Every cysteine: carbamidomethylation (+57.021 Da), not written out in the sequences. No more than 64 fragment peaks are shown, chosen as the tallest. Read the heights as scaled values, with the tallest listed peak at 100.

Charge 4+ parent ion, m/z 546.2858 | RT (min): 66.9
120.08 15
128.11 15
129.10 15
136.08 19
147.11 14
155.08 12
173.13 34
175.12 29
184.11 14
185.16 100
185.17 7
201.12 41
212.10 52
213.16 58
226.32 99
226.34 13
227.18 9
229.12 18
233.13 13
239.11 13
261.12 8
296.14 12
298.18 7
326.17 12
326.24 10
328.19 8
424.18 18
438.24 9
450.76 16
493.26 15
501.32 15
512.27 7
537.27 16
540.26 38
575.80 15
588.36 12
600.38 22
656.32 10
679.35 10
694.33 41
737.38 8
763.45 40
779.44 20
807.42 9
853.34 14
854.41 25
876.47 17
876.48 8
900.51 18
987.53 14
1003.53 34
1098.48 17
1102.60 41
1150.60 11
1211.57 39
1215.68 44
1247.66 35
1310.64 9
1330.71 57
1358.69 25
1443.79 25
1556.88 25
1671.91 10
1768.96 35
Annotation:
  175.12 y1 +R
  501.32 y4 +LNV
  600.38 y5 +V
  763.45 y6 +Y
  900.51 y7 +H
  450.76 y7++
  987.53 y8 +S
  1150.60 y9 +Y
  575.80 y9++
  1247.66 y10 +P
  239.11 b2 +TH
  296.14 b3 +G
  540.26 b5 +ML
  694.33 b7 +PG
  807.42 b8 +L
  1358.69 y11-NH3
  679.35 y11-H2O++
  512.27 a5
  136.08 imm. Y
Matches:
  THGMLPGLQPYSHYVLNVR (prob. 0.99)
Formula: C99H152N28O26S; Monoisotopic mass: 2181.1153 Da; Precursor error: -0.6 ppm; Intensity explained: 26%; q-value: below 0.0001; Stretches of unproven order: T1-H2, M4-L5, P6-G7, L16-V18
Apparently also in the isolation window: VTPNPDLLDLVQTADEKRR/4 at m/z 545.80, with b2 201.12, b3 298.18, y4 588.36, b7 737.38, y8 1003.53, y9 1102.60, y10 1215.68, y11 1330.71, y12 1443.79, y13 1556.88, y14 1671.91, y15 1768.96

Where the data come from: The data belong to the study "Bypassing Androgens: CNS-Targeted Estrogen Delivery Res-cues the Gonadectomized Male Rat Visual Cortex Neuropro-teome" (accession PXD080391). The sample material stems from Rattus norvegicus. The study asks how androgen deprivation by orchiectomy changes the visual cortex proteome of male Brown Norway rats. It also tests whether brain-targeted estradiol delivery from DHED prodrug eye drops reverses these changes. The discovery comparison is intact (naive) versus orchiectomized rats, n=5 each; a second set compares orchiectomized rats given DHED or vehicle eye drops for 21 days. Experimental condition: strain: Brown Norway; material: visual cortex. Peptides were produced with trypsin as the protease. Instrument for these spectra: Orbitrap Exploris 480.